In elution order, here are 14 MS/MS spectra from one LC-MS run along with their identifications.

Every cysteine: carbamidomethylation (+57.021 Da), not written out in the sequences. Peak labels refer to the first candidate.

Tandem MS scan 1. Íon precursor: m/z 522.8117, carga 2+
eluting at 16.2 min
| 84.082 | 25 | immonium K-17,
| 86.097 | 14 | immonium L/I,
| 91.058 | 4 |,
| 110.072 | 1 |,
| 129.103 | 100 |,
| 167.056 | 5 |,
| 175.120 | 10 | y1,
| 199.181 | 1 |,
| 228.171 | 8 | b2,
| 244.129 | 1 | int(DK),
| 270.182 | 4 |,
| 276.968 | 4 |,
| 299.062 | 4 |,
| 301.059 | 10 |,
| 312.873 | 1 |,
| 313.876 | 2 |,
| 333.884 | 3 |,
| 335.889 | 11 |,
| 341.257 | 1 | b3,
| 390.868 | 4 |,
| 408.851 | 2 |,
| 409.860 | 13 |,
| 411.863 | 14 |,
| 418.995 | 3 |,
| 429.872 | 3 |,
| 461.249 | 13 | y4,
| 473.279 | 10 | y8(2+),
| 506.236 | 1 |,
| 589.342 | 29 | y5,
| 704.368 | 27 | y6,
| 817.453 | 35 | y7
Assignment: VKIDKGQTR [confident]
PTMs: none
Monoisotopic mass: 1043.6087 Da
Precursor error: +0.1 ppm
Residues whose order the peaks leave open: G6-T8

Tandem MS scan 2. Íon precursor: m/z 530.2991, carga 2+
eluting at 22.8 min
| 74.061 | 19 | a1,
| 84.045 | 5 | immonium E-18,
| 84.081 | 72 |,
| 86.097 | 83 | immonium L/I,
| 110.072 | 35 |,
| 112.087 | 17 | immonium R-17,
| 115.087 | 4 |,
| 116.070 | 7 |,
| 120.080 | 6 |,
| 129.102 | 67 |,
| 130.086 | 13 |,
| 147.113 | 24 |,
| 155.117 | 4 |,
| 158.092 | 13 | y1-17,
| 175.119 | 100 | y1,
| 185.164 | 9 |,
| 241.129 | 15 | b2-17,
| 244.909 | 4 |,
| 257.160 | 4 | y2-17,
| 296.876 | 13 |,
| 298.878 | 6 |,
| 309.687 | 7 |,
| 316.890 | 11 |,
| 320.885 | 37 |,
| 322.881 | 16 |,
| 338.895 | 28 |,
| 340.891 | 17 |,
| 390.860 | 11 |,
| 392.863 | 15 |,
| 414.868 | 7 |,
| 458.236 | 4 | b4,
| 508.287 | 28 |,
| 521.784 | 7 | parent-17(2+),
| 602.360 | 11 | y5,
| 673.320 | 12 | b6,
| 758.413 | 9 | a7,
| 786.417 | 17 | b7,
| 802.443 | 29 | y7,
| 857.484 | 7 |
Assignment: TRAEQSLVR [confident]
PTMs: none
Monoisotopic mass: 1058.5833 Da
Precursor error: +0.4 ppm
Residues whose order the peaks leave open: T1-R2, A3-E4, Q5-S6

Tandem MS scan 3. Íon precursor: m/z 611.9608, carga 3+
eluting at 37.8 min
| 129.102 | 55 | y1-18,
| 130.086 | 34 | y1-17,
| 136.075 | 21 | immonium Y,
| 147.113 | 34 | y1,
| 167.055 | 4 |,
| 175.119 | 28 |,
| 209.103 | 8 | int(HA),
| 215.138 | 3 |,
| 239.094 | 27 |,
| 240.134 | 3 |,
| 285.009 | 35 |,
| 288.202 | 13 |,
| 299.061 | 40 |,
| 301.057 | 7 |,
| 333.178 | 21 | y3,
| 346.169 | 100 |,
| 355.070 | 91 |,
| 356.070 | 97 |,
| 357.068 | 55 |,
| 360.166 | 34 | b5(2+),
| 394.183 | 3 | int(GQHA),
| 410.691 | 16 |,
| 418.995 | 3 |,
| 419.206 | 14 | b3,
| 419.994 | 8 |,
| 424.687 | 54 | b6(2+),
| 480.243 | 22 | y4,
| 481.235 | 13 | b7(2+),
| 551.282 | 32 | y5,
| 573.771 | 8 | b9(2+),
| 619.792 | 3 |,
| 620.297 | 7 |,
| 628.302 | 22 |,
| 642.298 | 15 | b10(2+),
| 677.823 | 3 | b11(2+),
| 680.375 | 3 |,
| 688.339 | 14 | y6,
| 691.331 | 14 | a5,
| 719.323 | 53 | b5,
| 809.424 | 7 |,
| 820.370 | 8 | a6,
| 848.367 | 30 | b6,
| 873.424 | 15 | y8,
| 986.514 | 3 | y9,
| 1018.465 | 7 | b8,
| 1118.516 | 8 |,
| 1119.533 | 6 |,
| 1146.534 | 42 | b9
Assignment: FDRYHELGQHAFGEK [confident]
PTMs: none
Monoisotopic mass: 1832.8594 Da
Precursor error: +0.6 ppm
Residues whose order the peaks leave open: F1-R3, Y4-H5, G13-E14

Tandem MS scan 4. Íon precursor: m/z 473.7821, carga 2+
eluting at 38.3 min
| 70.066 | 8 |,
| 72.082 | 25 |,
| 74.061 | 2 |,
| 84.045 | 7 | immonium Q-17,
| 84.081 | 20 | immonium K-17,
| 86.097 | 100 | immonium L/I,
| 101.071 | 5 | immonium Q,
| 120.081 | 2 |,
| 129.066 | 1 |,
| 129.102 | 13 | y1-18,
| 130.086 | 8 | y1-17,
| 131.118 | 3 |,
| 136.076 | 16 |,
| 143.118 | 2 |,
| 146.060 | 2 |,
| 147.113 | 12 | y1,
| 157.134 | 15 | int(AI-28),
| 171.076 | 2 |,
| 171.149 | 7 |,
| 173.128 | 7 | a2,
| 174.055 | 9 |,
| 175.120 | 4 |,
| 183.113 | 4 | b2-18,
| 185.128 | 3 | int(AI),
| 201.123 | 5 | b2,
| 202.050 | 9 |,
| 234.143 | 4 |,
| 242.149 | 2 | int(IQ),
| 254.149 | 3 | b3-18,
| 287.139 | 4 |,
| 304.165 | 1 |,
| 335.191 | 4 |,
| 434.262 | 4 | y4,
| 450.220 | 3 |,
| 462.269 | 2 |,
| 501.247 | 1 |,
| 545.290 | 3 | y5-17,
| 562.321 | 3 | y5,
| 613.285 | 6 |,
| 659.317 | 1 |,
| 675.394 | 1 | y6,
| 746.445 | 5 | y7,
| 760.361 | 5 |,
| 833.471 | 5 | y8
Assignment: LSAIQSSLK [confident]
PTMs: none
Monoisotopic mass: 945.5495 Da
Precursor error: +0.2 ppm
Residues whose order the peaks leave open: S6-L8

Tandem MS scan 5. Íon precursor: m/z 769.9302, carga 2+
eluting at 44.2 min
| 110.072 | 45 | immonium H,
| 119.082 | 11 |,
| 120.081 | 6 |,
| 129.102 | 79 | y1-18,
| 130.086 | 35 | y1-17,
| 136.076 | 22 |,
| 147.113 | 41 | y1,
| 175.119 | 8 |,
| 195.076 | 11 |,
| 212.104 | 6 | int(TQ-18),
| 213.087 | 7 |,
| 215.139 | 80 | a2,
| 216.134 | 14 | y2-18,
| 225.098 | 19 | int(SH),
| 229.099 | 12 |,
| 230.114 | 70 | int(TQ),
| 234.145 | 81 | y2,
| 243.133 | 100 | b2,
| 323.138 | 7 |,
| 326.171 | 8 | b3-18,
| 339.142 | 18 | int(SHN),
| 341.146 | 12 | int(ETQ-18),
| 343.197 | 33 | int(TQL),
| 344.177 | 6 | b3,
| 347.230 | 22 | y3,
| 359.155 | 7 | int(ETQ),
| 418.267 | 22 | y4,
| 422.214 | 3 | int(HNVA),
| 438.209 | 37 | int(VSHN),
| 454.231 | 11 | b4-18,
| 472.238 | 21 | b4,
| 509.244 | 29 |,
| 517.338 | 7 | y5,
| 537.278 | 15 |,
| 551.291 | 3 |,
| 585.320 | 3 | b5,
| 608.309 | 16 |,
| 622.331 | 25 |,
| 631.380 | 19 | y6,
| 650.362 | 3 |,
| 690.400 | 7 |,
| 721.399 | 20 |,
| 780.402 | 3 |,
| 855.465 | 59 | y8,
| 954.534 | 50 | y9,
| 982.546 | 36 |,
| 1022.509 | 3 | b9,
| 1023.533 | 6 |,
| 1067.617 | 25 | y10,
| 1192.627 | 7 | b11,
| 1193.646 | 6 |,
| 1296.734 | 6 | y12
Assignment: IETQLVSHNVALSK [confident]
PTMs: none
Monoisotopic mass: 1537.8464 Da
Precursor error: -0.4 ppm
Residues whose order the peaks leave open: I1-E2, S7-H8

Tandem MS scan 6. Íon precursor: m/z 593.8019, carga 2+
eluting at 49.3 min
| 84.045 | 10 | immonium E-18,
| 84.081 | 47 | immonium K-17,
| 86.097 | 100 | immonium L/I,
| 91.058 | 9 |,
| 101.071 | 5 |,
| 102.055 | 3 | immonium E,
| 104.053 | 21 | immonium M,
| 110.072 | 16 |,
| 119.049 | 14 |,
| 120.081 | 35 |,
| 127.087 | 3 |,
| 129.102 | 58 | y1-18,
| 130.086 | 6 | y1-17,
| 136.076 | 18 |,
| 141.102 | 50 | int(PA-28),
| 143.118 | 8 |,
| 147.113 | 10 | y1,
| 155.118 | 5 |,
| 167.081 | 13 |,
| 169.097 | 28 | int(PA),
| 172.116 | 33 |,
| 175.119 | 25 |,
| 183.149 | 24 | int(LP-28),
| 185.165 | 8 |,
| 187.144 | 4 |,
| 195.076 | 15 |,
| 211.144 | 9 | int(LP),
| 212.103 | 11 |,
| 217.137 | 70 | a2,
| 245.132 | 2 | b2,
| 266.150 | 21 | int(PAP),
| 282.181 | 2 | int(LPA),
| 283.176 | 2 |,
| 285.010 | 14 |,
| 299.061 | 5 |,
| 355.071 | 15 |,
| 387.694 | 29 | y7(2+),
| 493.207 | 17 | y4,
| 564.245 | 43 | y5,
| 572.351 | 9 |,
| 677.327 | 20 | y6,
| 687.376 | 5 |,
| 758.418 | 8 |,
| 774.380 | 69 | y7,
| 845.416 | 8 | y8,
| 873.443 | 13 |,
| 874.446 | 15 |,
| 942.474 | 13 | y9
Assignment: MLPAPLAGCEK [confident]
PTMs: only the fixed ones
Monoisotopic mass: 1185.5886 Da
Precursor error: +0.5 ppm
Residues whose order the peaks leave open: M1-L2, G8-E10

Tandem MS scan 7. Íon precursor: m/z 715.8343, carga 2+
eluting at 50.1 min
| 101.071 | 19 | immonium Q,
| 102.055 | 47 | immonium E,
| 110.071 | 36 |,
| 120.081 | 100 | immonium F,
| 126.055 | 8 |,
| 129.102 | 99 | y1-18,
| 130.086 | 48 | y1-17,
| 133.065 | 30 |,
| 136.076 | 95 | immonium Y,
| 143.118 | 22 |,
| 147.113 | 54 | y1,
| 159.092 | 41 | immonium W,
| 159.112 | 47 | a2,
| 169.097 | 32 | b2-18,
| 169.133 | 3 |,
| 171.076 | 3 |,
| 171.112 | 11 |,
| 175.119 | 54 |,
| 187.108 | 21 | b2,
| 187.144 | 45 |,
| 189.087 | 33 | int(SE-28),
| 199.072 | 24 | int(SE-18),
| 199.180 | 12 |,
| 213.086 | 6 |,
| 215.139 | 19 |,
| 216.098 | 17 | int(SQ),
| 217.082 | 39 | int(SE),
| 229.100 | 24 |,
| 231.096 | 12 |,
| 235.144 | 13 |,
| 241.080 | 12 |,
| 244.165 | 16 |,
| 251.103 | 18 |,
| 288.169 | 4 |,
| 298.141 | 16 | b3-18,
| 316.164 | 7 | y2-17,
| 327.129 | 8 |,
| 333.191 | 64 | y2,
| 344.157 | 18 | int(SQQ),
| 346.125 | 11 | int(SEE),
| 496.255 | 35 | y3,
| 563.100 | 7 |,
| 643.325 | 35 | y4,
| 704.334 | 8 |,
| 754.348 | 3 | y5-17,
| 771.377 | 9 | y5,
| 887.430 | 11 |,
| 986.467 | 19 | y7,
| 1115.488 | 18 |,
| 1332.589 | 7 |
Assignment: VSEESQQFYWK [confident]
PTMs: none
Monoisotopic mass: 1429.6514 Da
Precursor error: +1.9 ppm
Residues whose order the peaks leave open: V1-S2, S5-Q6

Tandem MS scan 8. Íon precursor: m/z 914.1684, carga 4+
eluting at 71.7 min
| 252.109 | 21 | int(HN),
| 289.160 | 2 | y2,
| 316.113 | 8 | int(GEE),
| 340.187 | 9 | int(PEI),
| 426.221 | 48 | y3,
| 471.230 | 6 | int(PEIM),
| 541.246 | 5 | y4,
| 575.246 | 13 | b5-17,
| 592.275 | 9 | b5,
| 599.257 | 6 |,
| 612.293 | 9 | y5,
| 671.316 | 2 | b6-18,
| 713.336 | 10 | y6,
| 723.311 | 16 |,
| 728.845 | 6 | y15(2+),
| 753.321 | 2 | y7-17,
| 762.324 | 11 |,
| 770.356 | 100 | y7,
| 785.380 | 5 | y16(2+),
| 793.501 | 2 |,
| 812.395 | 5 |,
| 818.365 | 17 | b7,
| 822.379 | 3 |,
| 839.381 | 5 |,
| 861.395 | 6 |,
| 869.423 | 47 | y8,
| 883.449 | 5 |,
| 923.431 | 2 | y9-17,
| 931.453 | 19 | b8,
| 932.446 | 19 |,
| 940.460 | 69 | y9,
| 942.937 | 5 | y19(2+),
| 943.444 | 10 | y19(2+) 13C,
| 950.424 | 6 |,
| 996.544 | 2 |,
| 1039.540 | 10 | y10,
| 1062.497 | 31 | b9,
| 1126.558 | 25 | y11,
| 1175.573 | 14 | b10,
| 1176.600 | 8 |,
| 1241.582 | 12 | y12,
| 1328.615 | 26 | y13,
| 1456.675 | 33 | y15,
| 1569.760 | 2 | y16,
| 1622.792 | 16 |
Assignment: DKYANPEIMIMENGYGEELGASDSVAVGTADHNR [confident]
PTMs: none
Monoisotopic mass: 3652.6410 Da
Precursor error: +1.0 ppm
Residues whose order the peaks leave open: D1-N5, P6-E7, M11-Y15, G16-E18, G20-A21, N33-R34

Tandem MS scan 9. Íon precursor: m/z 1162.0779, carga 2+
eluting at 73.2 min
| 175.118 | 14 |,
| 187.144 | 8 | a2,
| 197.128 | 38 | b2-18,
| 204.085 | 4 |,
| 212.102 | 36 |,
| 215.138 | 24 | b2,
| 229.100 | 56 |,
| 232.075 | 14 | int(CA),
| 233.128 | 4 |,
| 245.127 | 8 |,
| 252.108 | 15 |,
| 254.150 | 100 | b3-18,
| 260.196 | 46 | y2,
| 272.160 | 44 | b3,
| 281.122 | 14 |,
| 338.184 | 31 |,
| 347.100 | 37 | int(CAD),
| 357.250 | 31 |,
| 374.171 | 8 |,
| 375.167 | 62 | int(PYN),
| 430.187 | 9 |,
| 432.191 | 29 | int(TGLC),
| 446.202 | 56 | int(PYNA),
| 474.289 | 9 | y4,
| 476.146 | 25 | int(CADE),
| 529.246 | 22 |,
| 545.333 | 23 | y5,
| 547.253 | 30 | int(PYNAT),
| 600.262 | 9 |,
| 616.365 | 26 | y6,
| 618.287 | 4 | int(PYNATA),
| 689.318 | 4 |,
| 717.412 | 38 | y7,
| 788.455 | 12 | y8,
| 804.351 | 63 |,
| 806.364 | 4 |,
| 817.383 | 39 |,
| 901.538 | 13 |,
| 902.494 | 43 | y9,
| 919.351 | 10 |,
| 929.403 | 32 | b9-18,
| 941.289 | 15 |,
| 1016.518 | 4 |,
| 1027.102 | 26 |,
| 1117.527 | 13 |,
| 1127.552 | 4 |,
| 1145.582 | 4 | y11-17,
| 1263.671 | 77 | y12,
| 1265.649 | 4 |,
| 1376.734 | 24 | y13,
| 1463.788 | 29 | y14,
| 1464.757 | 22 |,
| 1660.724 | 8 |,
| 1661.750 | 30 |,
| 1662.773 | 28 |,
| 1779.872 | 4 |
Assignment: LTGLCADESLTPYNATAADVLK [confident]
PTMs: only the fixed ones
Monoisotopic mass: 2322.1413 Da
Precursor error: -0.0 ppm
Residues whose order the peaks leave open: L1-T2, L4-E8, T11-Y13, D19-V20, L21-K22

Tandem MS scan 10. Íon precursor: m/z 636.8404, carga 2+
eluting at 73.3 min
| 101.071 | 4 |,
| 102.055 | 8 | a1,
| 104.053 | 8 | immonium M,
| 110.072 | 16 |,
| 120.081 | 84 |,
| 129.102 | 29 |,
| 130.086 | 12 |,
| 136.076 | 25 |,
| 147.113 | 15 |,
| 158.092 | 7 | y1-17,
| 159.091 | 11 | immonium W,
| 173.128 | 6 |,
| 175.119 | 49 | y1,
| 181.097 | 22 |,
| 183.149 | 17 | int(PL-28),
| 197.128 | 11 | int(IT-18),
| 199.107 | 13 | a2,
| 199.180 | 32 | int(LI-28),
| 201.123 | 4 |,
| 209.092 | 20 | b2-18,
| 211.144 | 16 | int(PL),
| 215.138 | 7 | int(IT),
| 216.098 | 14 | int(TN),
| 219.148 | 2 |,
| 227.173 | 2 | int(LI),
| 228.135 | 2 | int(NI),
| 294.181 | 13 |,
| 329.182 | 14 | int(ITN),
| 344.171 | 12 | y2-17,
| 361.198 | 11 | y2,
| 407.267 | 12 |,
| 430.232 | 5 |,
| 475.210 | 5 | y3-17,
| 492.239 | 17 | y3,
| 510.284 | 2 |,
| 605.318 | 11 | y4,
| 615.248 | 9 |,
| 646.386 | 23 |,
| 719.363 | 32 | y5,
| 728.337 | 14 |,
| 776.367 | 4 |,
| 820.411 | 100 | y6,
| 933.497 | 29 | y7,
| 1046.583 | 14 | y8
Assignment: EPLITNIMWR [confident]
PTMs: none
Monoisotopic mass: 1271.6696 Da
Precursor error: -2.7 ppm
Residues whose order the peaks leave open: E1-P2

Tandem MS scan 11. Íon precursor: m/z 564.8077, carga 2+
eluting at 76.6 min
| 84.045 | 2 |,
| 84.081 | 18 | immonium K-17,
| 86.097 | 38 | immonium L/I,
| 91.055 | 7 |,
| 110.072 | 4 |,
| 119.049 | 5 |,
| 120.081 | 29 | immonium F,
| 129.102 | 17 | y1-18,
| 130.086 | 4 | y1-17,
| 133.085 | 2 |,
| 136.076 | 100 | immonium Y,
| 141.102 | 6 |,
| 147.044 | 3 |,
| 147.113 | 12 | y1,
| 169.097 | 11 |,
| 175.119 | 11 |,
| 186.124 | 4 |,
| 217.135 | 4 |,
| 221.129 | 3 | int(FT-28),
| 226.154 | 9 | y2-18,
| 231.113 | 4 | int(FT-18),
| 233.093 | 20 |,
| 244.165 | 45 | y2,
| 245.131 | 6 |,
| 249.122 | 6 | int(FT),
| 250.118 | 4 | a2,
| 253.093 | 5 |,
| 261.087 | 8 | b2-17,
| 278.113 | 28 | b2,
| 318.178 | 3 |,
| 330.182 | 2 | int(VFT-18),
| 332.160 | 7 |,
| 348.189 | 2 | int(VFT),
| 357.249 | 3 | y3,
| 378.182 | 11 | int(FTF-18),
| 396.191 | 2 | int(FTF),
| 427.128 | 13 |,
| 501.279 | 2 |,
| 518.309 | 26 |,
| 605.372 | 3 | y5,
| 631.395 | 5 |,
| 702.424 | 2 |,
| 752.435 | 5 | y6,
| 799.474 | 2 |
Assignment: YNVFTFLPK [confident]
PTMs: none
Monoisotopic mass: 1127.6015 Da
Precursor error: -0.6 ppm
Protein match: Phospholipid-transporting ATPase 3 (ALA3, Q9XIE6)
Residues whose order the peaks leave open: Y1-N2, T5-F6

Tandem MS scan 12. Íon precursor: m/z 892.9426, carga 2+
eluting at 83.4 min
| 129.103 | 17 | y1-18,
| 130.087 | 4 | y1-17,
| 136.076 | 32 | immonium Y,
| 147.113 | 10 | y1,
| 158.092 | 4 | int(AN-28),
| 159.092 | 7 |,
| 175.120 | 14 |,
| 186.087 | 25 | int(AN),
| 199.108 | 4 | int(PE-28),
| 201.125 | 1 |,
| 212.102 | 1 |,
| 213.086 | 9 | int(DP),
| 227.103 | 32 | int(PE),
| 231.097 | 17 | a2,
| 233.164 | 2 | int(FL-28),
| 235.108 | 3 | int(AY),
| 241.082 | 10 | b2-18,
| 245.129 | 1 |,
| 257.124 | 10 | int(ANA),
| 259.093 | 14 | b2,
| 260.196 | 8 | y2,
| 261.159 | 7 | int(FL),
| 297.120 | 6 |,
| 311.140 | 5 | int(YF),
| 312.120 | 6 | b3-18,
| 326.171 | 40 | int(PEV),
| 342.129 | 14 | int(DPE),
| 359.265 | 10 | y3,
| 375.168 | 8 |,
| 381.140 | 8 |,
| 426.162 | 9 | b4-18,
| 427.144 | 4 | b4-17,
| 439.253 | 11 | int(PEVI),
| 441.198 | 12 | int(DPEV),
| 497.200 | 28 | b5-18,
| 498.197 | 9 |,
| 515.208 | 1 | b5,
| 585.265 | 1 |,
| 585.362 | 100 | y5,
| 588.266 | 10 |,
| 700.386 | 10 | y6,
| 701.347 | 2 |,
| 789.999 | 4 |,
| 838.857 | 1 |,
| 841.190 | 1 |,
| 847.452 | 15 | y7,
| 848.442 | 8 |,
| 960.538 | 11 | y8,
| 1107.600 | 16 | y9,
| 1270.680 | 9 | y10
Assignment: EEANAYFLFDPEVIK [confident]
PTMs: none
Monoisotopic mass: 1783.8669 Da
Precursor error: +2.1 ppm
Residues whose order the peaks leave open: A3-A5, P11-E12

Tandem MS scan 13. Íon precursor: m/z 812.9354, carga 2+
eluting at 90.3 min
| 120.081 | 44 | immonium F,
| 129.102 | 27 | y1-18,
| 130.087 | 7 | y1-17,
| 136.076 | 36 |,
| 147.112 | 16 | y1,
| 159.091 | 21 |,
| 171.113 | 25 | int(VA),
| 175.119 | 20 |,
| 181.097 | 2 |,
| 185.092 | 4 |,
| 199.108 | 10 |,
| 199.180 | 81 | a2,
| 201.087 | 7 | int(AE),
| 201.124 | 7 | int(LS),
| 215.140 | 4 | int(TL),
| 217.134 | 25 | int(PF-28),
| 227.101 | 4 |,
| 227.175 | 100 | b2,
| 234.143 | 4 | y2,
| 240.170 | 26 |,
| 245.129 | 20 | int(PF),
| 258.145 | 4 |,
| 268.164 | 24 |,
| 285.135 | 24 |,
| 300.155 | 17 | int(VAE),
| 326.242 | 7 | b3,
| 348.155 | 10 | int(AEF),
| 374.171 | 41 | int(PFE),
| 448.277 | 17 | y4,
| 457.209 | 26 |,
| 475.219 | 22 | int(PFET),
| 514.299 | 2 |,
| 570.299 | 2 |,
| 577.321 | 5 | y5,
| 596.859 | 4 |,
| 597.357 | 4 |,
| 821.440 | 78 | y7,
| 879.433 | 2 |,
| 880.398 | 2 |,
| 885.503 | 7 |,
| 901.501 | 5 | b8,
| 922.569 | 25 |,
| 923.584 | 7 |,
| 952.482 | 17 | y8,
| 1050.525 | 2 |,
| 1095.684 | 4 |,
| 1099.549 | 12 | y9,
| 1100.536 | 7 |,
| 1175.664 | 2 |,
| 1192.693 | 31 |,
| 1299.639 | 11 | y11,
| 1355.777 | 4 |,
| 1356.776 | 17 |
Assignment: LLVAEFMPFETLSK [confident]
PTMs: none
Monoisotopic mass: 1623.8582 Da
Precursor error: -1.2 ppm
Residues whose order the peaks leave open: A4-E5, T11-L12

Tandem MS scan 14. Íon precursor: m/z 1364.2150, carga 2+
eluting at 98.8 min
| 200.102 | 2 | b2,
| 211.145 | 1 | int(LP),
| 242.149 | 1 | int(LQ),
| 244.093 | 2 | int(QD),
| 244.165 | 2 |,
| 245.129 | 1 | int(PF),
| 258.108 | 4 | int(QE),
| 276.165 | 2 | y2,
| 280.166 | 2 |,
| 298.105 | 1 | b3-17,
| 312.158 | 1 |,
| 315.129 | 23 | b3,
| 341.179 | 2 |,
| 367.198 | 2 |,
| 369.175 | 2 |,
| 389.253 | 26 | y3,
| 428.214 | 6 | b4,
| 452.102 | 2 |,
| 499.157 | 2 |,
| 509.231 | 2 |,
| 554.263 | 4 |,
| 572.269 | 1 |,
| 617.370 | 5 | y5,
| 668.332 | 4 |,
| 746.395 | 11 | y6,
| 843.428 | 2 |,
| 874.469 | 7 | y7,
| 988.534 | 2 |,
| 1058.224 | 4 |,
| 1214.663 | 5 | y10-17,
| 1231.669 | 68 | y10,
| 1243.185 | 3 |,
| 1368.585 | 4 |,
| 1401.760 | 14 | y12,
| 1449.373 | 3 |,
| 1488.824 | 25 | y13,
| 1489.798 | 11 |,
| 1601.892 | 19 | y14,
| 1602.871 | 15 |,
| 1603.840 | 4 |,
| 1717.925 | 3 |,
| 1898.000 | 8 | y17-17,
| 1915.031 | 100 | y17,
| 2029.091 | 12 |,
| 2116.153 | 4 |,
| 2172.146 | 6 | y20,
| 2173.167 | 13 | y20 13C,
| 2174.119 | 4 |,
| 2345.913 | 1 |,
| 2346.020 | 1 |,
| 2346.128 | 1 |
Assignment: AQDLQGSLPTDLSGLPFLQELDLTR [confident]
PTMs: none
Monoisotopic mass: 2726.4127 Da
Precursor error: +1.0 ppm
Residues whose order the peaks leave open: A1-Q2, G6-L8, P9-D11, G14-L15, P16-L18, L21-D22, T24-R25

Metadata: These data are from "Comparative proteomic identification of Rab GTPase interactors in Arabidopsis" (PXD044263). The specimen is from Arabidopsis thaliana. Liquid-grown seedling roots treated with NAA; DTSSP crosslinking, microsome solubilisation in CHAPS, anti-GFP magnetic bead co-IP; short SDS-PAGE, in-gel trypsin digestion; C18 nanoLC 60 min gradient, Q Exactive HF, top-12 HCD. Sample details: strain: Col-0; material: roots; treatment: naphthyl acetic acid; dose: 5 µM; time: 3 days after treatment (17 days growth); medium: 0.3x Murashige and Skoog, 1% sucrose, liquid; extract: anti-GFP co-immunoprecipitation of crosslinked microsomes. Cleaved with trypsin.